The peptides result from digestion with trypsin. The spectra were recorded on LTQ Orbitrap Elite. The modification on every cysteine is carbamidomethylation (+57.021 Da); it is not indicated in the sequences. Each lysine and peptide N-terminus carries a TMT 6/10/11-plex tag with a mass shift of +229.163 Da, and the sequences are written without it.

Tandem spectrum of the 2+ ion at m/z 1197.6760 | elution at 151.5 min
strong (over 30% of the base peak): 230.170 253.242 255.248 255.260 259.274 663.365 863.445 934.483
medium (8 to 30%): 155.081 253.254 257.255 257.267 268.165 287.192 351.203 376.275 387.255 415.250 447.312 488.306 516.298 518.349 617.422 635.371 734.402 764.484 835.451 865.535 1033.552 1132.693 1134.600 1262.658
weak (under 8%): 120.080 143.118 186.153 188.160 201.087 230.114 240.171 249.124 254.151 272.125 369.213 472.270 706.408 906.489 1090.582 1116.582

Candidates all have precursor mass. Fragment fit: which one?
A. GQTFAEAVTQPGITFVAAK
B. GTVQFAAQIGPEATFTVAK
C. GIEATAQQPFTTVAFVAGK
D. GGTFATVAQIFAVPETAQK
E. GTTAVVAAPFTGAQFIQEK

Answer: A
Matched ions (b and y): 17 for A, 3 for B, 3 for C, 3 for D and 2 for E.

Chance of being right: 99%
Ion assignments: 120.080 [imm(F)], 155.081 [internal PG], 201.087 [internal AE], 230.114 [internal QT], 230.170 [intact tag], 249.124 [internal TF], 268.165 [internal PGI], 272.125 [internal AEA], 287.192 [b(1)], 369.213 [internal PGIT], 376.275 [y(1)], 387.255 [a(2)], 415.250 [b(2)], 447.312 [y(2)], 488.306 [a(3)], 516.298 [b(3)], 518.349 [y(3)], 617.422 [y(4)], 635.371 [a(4)], 663.365 [b(4)], 706.408 [a(5)], 734.402 [b(5)], 764.484 [y(5)], 835.451 [a(6)], 863.445 [b(6)], 865.535 [y(6)], 906.489 [a(7)], 934.483 [b(7)], 1033.552 [b(8)], 1116.582 [b(9)-H2O], 1132.693 [y(9)], 1134.600 [b(9)], 1262.658 [b(10)]